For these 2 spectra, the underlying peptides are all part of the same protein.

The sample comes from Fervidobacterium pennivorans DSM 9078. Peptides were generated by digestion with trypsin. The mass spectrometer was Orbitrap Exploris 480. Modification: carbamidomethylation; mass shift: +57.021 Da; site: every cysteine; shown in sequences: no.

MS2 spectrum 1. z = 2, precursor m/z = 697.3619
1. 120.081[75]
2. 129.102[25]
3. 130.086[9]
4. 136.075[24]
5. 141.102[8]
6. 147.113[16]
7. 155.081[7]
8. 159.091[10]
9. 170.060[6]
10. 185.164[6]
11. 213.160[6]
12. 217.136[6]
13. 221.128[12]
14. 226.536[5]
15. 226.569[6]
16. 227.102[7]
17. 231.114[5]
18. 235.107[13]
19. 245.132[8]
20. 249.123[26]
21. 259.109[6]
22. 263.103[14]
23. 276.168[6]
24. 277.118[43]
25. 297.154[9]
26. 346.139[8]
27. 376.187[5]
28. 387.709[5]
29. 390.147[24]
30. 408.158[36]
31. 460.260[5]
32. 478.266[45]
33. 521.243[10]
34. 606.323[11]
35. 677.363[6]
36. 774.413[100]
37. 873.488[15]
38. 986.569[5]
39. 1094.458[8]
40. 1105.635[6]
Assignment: EFMLVPAGAPSFK
Confidence in the match: 99%
Fragment matches:
| m/z | ion |
|---|---|
| 774.413 | y8 |
| 120.081 | imm F |
| 478.266 | y4 |
| 277.118 | b2 |
| 408.158 | b3 |
| 249.123 | a2 |
| 129.102 | y1-H2O |
| 390.147 | b3-H2O |
| 147.113 | y1 |
| 873.488 | y9 |
| 235.107 | int(SF) |
| 606.323 | y6 |
| 521.243 | b4 |
| 297.154 | int(PAGA) |
| 130.086 | y1-NH3 |
| 245.132 | int(ML) |
| 259.109 | b2-H2O |
| 185.164 | int(LV-CO) |
| 213.160 | int(LV) |
| 677.363 | y7 |
| 217.136 | int(ML-CO) |
| 276.168 | y2-H2O |
| 986.569 | y10 |
| 387.709 | y8^2 |
| 460.260 | y4-H2O |

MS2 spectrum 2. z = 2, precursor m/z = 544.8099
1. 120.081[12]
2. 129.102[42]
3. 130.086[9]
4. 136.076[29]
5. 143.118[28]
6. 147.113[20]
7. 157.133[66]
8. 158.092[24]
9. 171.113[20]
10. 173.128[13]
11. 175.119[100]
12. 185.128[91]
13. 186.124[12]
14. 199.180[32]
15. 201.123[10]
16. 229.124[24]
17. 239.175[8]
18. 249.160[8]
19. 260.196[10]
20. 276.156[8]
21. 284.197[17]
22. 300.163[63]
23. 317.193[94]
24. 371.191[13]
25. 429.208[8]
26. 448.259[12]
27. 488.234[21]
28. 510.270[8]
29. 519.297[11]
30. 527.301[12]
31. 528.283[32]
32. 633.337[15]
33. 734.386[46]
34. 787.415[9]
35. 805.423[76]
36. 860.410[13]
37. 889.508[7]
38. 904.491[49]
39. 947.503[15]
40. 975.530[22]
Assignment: LAVATNAGMIK
Confidence in the match: 99%
Fragment matches:
| m/z | ion |
|---|---|
| 185.128 | b2 |
| 805.423 | y8 |
| 157.133 | a2 |
| 904.491 | y9 |
| 734.386 | y7 |
| 129.102 | y1-H2O |
| 143.118 | int(AV-CO) |
| 975.530 | y10 |
| 147.113 | y1 |
| 171.113 | int(AV) |
| 284.197 | b3 |
| 633.337 | y6 |
| 448.259 | y4 |
| 519.297 | y5 |
| 260.196 | y2 |
| 130.086 | y1-NH3 |
| 787.415 | y8-H2O |

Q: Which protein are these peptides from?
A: Enolase (eno, H9UEN1).

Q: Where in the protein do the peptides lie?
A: EFMLVPAGAPSFK (165-177), LAVATNAGMIK (381-391).

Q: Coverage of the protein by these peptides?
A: Sequence coverage: 24/431 residues, 6%.